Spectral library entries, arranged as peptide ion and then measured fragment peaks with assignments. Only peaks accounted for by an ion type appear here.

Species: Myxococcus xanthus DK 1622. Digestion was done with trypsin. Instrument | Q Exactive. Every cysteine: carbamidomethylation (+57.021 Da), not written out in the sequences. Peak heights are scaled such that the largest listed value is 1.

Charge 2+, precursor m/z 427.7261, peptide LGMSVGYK
72.0818;0.03 imm V
84.0816;0.02 imm K-NH3
86.0972;1.00 imm L/I
104.0534;0.19 imm M
129.1025;0.05 y1-H2O
130.0864;0.02 y1-NH3
136.0760;0.04 imm Y
143.1180;0.07 a2
147.1129;0.06 y1
171.1129;0.09 b2
187.1081;0.01 SV internal
219.0799;0.01 MS internal
244.1292;0.02 SVG internal
258.0915;0.01 GMS-H2O internal
276.1017;0.01 GMS internal
310.1762;0.05 y2
367.1979;0.11 y3
466.2670;0.05 y4
553.2985;0.10 y5
684.3381;0.08 y6
741.3604;0.26 y7
Conf.: 99%

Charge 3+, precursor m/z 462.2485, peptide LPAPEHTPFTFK
102.0554;0.09 imm E
110.0717;0.48 imm H
120.0811;1.00 imm F
129.1024;0.67 y1-H2O
130.0864;0.29 y1-NH3
147.1129;0.49 y1
183.1491;0.15 a2
211.1437;0.13 b2
276.1688;0.07 y2-H2O
294.1809;0.41 y2
320.1782;0.12 y5^2+
364.1609;0.07 PEH internal
395.2298;0.09 y3
430.2262;0.13 y7-H2O^2+
439.2307;0.09 y7^2+
543.2759;0.25 y9-H2O^2+
552.2805;0.31 y9^2+
578.7939;0.11 y10-H2O^2+
587.7980;0.15 y10^2+
639.3501;0.44 y5
740.4030;0.12 y6
877.4511;0.10 y7
1103.5521;0.08 y9
Conf.: 99%

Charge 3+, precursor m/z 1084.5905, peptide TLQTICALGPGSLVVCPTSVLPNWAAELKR
230.1136;0.10 QT internal
242.1496;0.10 LQ internal
325.1852;0.09 b3-H2O
343.1967;0.31 b3
355.1973;0.07 PGSL internal
416.2999;0.07 y3
426.2340;0.43 b4-H2O
444.2472;0.41 b4
539.3192;0.33 b5-H2O
542.8006;0.09 y9^2+
557.3331;0.07 b5
687.4163;0.11 y6
717.3629;0.07 b6
770.3842;0.35 b7-H2O
788.3903;0.07 b7
791.4410;0.07 y14^2+
871.4588;0.08 y15^2+
1147.6212;0.58 y21^2+
1176.1372;0.63 y22^2+
1197.6786;0.49 y10
1232.6710;0.22 y23^2+
1268.2007;0.16 y24^2+
1348.2014;0.32 y25^2+
1581.8793;1.00 y14
1741.9044;0.58 y15
1840.9850;0.42 y16
1940.0549;0.09 y17
Conf.: 90%